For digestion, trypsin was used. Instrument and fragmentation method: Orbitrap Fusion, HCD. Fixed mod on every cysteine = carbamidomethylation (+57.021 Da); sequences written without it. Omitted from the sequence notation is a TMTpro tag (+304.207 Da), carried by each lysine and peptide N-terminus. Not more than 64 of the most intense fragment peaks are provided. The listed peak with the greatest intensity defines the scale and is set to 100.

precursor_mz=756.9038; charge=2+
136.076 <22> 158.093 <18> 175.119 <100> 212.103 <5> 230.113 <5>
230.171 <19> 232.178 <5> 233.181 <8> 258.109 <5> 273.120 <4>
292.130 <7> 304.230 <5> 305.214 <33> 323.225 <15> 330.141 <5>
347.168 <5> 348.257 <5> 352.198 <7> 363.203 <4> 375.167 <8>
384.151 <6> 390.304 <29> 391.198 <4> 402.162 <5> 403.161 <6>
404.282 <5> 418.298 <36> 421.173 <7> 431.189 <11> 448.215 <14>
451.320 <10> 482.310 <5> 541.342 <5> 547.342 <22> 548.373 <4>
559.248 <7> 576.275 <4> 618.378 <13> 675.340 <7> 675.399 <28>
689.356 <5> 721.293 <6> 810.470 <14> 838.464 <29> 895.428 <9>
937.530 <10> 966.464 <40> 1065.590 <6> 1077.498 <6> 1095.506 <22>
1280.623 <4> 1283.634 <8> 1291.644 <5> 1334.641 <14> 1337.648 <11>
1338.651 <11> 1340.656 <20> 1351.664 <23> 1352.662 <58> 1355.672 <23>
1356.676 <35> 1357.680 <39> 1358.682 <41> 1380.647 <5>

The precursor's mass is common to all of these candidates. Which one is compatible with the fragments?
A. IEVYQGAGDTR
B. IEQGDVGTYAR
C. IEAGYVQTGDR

Answer: C

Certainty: high
Identified fragments: {"136.076": "imm Y", "158.093": "y1-NH3+", "175.119": "y1+", "212.103": "internal QT-H2O", "230.113": "internal QT", "258.109": "internal EAG", "273.120": "y2-NH3+", "292.130": "internal AGY", "305.214": "intact tag", "330.141": "y3-NH3+", "347.168": "y3+", "390.304": "a1+", "391.198": "internal YVQ", "402.162": "internal QTGD", "418.298": "b1+", "421.173": "internal EAGY", "431.189": "y4-NH3+", "448.215": "y4+", "547.342": "b2+", "559.248": "y5-NH3+", "576.275": "y5+", "618.378": "b3+", "675.340": "y6+", "675.399": "b4+", "810.470": "a5+", "838.464": "b5+", "895.428": "y8+", "937.530": "b6+", "966.464": "y9+", "1065.590": "b7+", "1077.498": "y10-H2O+", "1095.506": "y10+"}